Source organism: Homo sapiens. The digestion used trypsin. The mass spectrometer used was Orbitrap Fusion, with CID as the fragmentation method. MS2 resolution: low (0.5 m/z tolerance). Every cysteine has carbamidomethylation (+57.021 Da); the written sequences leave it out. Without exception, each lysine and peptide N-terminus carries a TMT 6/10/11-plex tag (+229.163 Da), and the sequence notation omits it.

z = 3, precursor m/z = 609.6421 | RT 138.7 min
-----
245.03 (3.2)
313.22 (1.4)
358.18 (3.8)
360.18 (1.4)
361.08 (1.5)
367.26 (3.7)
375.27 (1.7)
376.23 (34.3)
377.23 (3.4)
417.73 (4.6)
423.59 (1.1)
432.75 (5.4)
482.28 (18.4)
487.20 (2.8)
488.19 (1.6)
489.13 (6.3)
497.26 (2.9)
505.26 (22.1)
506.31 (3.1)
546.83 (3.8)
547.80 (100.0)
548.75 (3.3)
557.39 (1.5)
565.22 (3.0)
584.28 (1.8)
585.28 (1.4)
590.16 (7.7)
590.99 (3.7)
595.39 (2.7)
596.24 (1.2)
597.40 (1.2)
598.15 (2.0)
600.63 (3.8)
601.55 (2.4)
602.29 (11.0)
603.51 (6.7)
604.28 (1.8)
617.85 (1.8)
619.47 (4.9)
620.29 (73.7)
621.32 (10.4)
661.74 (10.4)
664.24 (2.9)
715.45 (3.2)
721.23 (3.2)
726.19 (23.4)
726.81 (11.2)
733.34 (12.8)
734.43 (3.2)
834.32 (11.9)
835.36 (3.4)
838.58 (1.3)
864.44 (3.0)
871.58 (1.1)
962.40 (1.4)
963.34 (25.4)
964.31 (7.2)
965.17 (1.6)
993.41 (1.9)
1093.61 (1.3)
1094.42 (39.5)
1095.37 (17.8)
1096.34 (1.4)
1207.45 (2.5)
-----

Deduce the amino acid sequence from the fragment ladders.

The precursor ion at m/z 609.6421 carries charge 3+, so its neutral mass is 1825.904 Da.

y series read C-terminus first; origin at water plus a proton (19.018):
y1 376.23: +357.21 = K(+229.16)
y2 505.26: +129.03 = E
y3 620.29: +115.03 = D
y4 733.34: +113.05 = L/I
y5 864.44: +131.10 = M
y6 993.41: +128.97 = E
Remaining mass between the last y ion and MH+: 833.50 = unidentified residues

The b ladder begins at 1.007 (a proton) and is read from the N-terminus:
b ion 664.24: +663.23 = unidentified residues
b ion 721.23: +56.99 = G
b ion 834.32: +113.09 = L/I
b ion 963.34: +129.02 = E
b ion 1094.42: +131.08 = M
b ion 1207.45: +113.03 = L/I
From the last b ion to the whole peptide (MH+, less water): 601.45 = unidentified residues

These steps get as far as [663.23 Da]GLEMLDEK, leaving the gaps open. L = Leu or Ile.

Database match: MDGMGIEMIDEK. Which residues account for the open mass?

(tmt)-MDGM accounts for the 663.23 gap (calc. 663.292).
The peptide's calculated mass is 1825.903 Da.

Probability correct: 0.99
Matched peaks:
y1-H2O 358.18
y4(2+) 367.26
y1 376.23
y1 M+1 377.23
b6(2+) 417.73
y5(2+) 432.75
b7(2+) 482.28
y2-H2O 487.20
y6(2+) 497.26
y2 505.26
y2 M+1 506.31
b8(2+) 547.80
b9-H2O(2+) 595.39
y3-H2O 602.29
y3 620.29
y3 M+1 621.32
b10(2+) 661.74
b4 664.24
y4-H2O 715.45
b5 721.23
b11(2+) 726.19
y4 733.34
y4 M+1 734.43
b6 834.32
b6 M+1 835.36
y5 864.44
b7 963.34
b7 M+1 964.31
y6 993.41
b8 1094.42
b8 M+1 1095.37
b9 1207.45